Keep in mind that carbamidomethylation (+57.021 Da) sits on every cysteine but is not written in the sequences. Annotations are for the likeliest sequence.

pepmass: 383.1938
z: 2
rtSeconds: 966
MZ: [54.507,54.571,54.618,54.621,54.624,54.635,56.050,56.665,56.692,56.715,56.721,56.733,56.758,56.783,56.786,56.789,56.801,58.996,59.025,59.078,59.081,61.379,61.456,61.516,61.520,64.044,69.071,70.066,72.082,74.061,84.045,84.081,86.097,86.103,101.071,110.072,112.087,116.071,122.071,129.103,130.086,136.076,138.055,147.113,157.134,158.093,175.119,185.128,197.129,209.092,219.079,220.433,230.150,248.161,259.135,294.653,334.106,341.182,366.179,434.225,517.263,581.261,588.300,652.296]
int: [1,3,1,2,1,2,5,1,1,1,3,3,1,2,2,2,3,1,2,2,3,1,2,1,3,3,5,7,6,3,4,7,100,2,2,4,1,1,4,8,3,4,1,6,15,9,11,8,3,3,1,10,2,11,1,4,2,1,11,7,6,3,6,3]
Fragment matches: 147.113: y1 +K; 248.161: y2 +T; 434.225: y4 +GE; 581.261: y5 +M(ox); 652.296: y6 +A; 185.128: b2 +IA; 129.103: y1-H2O; 130.086: y1-NH3; 230.150: y2-H2O; 517.263: y5-CH4SO; 588.300: y6-CH4SO; 157.134: a2; 219.079: AM(ox) internal; 334.106: M(ox)GE internal; 74.061: Imm-T; 84.045: Imm-E-H2O; 84.081: Imm-K-NH3; 86.097: Imm-L/I
ID: IAM(ox)GETK (0.99)
Elemental formula: C31H56N8O12S; Theoretical neutral mass: 764.3738 Da; Mass error: -1.0 ppm; Share of listed intensity explained: 57%; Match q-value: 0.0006; Source protein: Large ribosomal subunit protein uL23m (mRpL23, Q9W021); Position in protein: 71-77; Species: Drosophila melanogaster; Neutral mass: 764.373 Da; Order not shown by the fragments: G4-E5

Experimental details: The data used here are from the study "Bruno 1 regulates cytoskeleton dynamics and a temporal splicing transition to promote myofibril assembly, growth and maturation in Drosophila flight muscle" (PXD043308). Source species: Drosophila melanogaster. Digested with trypsin. The peptide ions were fragmented by HCD; the mass spectrometer was Q Exactive HF.